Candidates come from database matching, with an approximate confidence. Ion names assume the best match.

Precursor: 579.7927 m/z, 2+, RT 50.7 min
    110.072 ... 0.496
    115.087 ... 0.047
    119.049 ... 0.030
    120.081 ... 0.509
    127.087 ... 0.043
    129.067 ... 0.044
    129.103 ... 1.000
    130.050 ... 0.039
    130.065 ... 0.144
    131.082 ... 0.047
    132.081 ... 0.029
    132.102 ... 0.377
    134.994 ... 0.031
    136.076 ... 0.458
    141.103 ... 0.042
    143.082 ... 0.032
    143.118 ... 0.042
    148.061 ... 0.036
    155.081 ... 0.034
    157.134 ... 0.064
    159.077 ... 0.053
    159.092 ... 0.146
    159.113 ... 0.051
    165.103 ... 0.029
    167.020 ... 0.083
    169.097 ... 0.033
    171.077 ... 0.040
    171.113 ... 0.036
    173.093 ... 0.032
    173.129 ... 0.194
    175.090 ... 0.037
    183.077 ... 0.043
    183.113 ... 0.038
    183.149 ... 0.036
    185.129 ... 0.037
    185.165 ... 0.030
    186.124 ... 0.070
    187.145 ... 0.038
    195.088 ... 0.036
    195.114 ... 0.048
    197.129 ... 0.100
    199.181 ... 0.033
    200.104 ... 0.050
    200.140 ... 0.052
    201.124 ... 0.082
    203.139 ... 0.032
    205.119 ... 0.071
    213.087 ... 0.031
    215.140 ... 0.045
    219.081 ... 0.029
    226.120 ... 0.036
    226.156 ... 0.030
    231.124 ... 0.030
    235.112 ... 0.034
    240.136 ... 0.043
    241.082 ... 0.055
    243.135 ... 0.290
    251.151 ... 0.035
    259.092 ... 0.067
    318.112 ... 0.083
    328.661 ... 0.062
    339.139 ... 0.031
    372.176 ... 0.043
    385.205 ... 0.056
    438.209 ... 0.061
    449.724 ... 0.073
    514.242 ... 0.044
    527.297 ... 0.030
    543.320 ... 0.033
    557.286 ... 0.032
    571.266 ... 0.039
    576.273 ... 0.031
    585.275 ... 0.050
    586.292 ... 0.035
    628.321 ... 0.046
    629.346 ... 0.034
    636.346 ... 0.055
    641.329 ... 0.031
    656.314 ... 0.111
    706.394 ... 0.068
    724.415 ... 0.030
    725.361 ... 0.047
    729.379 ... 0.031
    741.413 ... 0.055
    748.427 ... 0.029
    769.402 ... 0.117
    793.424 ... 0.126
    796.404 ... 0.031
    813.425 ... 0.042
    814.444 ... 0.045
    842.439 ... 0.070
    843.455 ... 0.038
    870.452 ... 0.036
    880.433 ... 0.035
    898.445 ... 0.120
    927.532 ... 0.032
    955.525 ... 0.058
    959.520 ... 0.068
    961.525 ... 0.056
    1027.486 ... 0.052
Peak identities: 132.10 y1 +L, 438.21 b4, 585.28 b5 +F, 656.31 b6 +A, 328.66 b6(2+), 769.40 b7 +L, 385.21 b7(2+), 898.45 b8 +E, 449.72 b8(2+), 1027.49 b9 +E, 514.24 b9(2+), 243.14 y2-H2O, 372.18 y3-H2O, 226.12 b2-H2O, 880.43 b8-H2O, 557.29 a5, 628.32 a6, 870.45 a8, 110.07 imm H, 120.08 imm F
Likeliest peptide: KDGHFALEEL
P(correct): 0.99
PTMs: none | Monoisotopic mass: 1157.5717 Da | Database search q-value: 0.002 | Protein match: Uroporphyrinogen decarboxylase (UROD, P06132) | Location: 263-272 | Measured neutral mass: 1157.571 Da

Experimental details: Species listed for the study: Escherichia coli and Homo sapiens. Sample details: strain: A549; material: cells. Digestion protocol: none (no protease). For these measurements the instrument was Orbitrap Exploris 480 and fragmentation was done by HCD.